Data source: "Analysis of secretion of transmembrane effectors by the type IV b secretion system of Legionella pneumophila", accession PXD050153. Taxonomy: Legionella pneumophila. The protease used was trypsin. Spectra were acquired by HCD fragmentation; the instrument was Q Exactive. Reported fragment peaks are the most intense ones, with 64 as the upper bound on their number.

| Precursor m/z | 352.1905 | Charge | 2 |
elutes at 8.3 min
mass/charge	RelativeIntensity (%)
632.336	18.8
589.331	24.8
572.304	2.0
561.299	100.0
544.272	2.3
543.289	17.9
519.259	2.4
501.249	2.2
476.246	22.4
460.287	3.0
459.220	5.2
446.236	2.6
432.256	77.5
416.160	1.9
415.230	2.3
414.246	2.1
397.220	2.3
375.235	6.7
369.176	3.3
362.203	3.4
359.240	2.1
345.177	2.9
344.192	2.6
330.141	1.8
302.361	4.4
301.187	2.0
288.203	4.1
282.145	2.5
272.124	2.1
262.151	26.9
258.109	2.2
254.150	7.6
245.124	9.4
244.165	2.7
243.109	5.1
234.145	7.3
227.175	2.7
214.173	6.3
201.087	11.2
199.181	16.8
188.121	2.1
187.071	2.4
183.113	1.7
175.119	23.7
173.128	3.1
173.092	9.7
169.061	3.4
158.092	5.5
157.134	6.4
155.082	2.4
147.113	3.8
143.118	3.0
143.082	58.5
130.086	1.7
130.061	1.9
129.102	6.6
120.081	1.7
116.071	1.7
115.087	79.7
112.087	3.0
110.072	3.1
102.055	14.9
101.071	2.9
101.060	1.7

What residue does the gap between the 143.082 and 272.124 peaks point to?
The match is glutamate (E): gap 129.042, residue mass 129.043.

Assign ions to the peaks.
| m/z | ion |
|---|---|
| 175.12 | y1 |
| 262.15 | y2 |
| 375.24 | y3 |
| 432.26 | y4 |
| 561.30 | y5 |
| 632.34 | y6 |
| 143.08 | b2 |
| 272.12 | b3 |
| 158.09 | y1-NH3 |
| 245.12 | y2-NH3 |
| 414.25 | y4-H2O |
| 415.23 | y4-NH3 |
| 543.29 | y5-H2O |
| 544.27 | y5-NH3 |
| 115.09 | a2 |
| 169.06 | int(EG-H2O) |
| 173.09 | int(AE-CO) |
| 187.07 | int(EG) |
| 201.09 | int(AE) |
| 258.11 | int(AEG) |
| 102.06 | immonium E |
| 112.09 | immonium R-NH3 |

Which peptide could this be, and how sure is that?
  AAEGISR (confidence 0.99)

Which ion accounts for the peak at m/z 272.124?
Ion b3 is the peak at m/z 272.124: the first 3 residues (AAE), charge 1+.

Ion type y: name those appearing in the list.
y1, y2, y3, y4, y5 and y6.